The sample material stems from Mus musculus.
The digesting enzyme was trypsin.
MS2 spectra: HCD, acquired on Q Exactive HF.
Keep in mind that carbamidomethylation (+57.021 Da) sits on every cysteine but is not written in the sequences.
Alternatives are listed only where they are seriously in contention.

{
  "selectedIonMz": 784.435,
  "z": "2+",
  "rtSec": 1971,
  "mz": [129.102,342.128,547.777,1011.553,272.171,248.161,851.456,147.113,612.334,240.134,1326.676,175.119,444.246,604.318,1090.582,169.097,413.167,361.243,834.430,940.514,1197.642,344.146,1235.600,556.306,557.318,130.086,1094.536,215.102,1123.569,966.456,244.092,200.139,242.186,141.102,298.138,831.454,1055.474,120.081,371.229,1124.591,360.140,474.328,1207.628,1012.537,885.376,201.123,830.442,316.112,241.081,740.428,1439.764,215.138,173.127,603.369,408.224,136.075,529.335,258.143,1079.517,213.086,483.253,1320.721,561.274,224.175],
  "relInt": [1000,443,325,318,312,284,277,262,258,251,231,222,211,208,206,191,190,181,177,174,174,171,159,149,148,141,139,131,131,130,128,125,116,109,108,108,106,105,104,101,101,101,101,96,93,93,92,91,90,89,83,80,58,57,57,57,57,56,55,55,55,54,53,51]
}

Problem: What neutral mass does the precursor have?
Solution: 1566.855 Da = 2 × (m/z − 1.00728).

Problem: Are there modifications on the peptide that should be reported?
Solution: No reportable modification.

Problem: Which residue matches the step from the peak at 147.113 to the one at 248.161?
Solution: Gap of 101.048 observed, consistent with residue mass 101.048 for threonine (T).

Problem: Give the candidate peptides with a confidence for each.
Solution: KLESVAAEHEILTK (confident, 99%)

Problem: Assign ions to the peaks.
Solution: 129.102 (y1-H2O+) | 130.086 (y1-NH3+) | 147.113 (y1+) | 224.175 (b2-H2O+) | 240.134 (int(SVA-H2O)) | 242.186 (b2+) | 248.161 (y2+) | 258.143 (int(SVA)) | 361.243 (y3+) | 371.229 (b3+) | 474.328 (y4+) | 483.253 (b9++) | 547.777 (b10++) | 603.369 (y5+) | 604.318 (b11++) | 740.428 (y6+) | 851.456 (y7-H2O+) | 940.514 (y8+) | 1011.553 (y9+) | 1094.536 (b10+) | 1197.642 (y11+) | 1207.628 (b11+) | 1320.721 (b12+) | 1326.676 (y12+) | 1439.764 (y13+)

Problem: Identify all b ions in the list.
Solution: b2, b3, b9, b10, b11 and b12.

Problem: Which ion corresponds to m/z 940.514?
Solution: That peak, m/z 940.514, is y8+: the last 8 residues (AEHEILTK), charge 1+.